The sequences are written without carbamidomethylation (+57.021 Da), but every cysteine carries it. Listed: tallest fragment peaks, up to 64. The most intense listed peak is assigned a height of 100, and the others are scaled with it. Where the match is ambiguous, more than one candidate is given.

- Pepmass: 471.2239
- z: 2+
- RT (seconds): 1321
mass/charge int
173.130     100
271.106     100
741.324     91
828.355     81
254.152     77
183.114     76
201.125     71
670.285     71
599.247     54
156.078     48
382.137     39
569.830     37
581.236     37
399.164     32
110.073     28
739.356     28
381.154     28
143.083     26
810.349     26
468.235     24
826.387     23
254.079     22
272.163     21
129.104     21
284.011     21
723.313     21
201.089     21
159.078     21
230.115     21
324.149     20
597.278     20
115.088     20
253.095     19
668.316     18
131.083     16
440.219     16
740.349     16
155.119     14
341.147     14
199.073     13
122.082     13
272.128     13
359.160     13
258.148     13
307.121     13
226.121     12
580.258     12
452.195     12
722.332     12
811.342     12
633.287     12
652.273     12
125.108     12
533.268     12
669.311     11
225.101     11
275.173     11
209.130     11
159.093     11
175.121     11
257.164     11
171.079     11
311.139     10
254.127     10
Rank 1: LSAAEAQN(deam)H, probability 99%
PTMs: deamidation on N8
Formula: C38H60N12O16
Precursor error: +8.7 ppm
Explained intensity: 70%
Protein's organism: Homo sapiens
Neutral mass: 940.433 Da
Stretches of unproven order: E5-A6
Annotation: 173.130 [a2], 271.106 [y2], 741.324 [y7], 828.355 [y8], 254.152 [b3-H2O], 183.114 [b2-H2O], 201.125 [b2], 670.285 [y6], 599.247 [y5], 156.078 [y1], 382.137 [y3-NH3], 581.236 [y5-H2O], 399.164 [y3], 110.073 [Imm-H], 381.154 [y3-H2O], 143.083 [internal AA], 810.349 [y8-H2O], 254.079 [y2-NH3], 272.163 [b3], 723.313 [y7-H2O], 201.089 [internal AE], 159.078 [internal SA], 230.115 [internal SAA], 115.088 [internal AA-CO], 253.095 [y2-H2O], 131.083 [internal SA-CO], 272.128 [internal AAE], 359.160 [internal SAAE], 452.195 [y4-H2O], 652.273 [y6-H2O]

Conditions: The sample analysed here came from Homo sapiens. Fragmentation mode: HCD.